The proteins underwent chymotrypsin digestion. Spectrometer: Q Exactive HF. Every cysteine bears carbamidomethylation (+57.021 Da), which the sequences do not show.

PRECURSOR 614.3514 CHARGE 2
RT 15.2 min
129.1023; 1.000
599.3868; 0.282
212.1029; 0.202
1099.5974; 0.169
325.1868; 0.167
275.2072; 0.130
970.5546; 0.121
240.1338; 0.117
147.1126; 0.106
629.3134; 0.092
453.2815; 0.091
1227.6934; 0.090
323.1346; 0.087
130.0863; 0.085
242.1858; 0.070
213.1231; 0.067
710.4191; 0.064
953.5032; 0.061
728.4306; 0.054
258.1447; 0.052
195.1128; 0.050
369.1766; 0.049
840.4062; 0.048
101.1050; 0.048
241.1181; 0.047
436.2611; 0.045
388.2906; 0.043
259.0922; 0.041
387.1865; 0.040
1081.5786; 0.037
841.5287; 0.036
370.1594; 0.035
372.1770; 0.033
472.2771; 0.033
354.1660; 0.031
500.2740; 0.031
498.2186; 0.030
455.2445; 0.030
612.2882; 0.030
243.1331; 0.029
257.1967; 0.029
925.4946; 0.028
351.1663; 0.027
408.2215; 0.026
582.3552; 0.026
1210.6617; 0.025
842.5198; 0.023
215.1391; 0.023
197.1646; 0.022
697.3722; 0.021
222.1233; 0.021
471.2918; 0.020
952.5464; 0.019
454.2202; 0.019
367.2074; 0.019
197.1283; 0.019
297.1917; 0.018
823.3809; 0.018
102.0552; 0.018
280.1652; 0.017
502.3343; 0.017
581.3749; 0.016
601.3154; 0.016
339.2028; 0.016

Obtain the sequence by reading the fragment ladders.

The neutral mass is 1226.688 Da for the 2+ precursor at m/z 614.3514.

y-ion series, C-terminus onward, starting at 19.018 (water plus a proton):
y1 147.1126: +128.0948 = K
y2 275.2072: +128.0946 = K
y3 388.2906: +113.0834 = L/I
y4 502.3343: +114.0437 = N
y5 599.3868: +97.0525 = P
y6 728.4306: +129.0438 = E
y8 970.5546: +242.1240 = maybe E + L/I, or K + N; order not shown
y9 1099.5974: +129.0428 = E
Subtracting the last y ion from MH+: 128.10 = K

b ladder, read from the N-terminal end, beginning with a proton (1.007):
b2 258.1447: +257.1374 = maybe E + K, or R + T; order not shown
b3 387.1865: +129.0418 = E
b4 500.2740: +113.0875 = L/I
b5 629.3134: +129.0394 = E
b7 840.4062: +211.0928 = maybe N + P; order not shown
b9 1081.5786: +241.1724 = maybe K + L/I; order not shown
MH+ minus water minus the last b ion: 128.11 = K

The peptide matched here is KEEIEPNLKK; its mass is calculated as 1226.687 Da. Caveat: nothing in these steps tells L from I.

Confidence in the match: 99%
Interpreted peaks: 102.0552 [imm. E] | 129.1023 [y1-H2O] | 130.0863 [y1-NH3] | 147.1126 [y1] | 212.1029 [int PN] | 215.1391 [int EI-CO] | 240.1338 [b2-H2O] | 241.1181 [b2-NH3] | 242.1858 [int LK] | 243.1331 [int EI] | 257.1967 [y2-H2O] | 258.1447 [b2] | 259.0922 [int EE] | 275.2072 [y2] | 325.1868 [int PNL] | 354.1660 [int EEI-H2O] | 369.1766 [b3-H2O] | 370.1594 [b3-NH3] | 372.1770 [int EEI] | 387.1865 [b3] | 388.2906 [y3] | 453.2815 [int PNLK] | 472.2771 [a4] | 500.2740 [b4] | 502.3343 [y4] | 582.3552 [y5-NH3] | 599.3868 [y5] | 601.3154 [a5] | 612.2882 [b5-NH3] | 629.3134 [b5] | 710.4191 [y6-H2O] | 728.4306 [y6] | 823.3809 [b7-NH3] | 840.4062 [b7] | 952.5464 [y8-H2O] | 970.5546 [y8] | 1081.5786 [b9] | 1099.5974 [y9] | 1227.6934 [precursor]